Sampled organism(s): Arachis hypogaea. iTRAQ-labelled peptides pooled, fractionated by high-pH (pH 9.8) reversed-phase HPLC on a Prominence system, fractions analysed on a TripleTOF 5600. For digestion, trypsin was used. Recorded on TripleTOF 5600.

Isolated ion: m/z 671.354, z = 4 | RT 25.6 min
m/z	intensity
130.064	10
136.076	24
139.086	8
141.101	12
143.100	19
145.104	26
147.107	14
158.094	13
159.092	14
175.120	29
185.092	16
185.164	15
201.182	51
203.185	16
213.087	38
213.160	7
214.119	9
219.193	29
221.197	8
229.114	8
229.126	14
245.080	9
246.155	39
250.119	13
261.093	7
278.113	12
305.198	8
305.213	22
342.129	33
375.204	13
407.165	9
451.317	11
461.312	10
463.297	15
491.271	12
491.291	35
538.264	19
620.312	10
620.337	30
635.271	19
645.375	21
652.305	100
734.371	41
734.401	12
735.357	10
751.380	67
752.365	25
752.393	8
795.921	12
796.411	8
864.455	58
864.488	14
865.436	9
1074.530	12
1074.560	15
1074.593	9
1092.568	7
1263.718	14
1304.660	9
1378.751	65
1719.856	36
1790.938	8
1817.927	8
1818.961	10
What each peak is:
175.120 → y1 +R
246.155 → y2 +A
375.204 → y3 +E
538.264 → y4 +Y
652.305 → y5 +N
751.380 → y6 +V
864.455 → y7 +L
1092.568 → y9 +EV
1304.660 → y11 +PD
491.291 → b1 +[+304.2054]-W
620.337 → b2 +E
734.371 → b3 +N
1263.718 → b5 +PK[+304.2054]
1378.751 → b6 +D
795.921 → b8^2 +PD
1719.856 → b9 +E
1818.961 → b10 +V
158.094 → y1-NH3
229.126 → y2-NH3
635.271 → y5-NH3
1074.560 → y9-H2O
463.297 → a1
185.092 → DP-CO internal
185.164 → VL-CO internal
213.087 → DP internal
213.160 → VL internal
214.119 → VN internal
250.119 → NY-CO internal
278.113 → NY internal
342.129 → PDE internal
136.076 → immonium Y
159.092 → immonium W
305.213 → whole tag
Top hit: [+304.2054]-WENPK[+304.2054]DPDEVLVNYEAR
Reliability: 0.99
PTMs: an iTRAQ 8-plex tag on the N-terminus and an iTRAQ 8-plex tag on K5
Molecular formula: C106[13C]14H184N30[15N]2O37
Theoretical neutral mass: 2681.3911 Da
Order taken from the database: P4-K5, P7-D8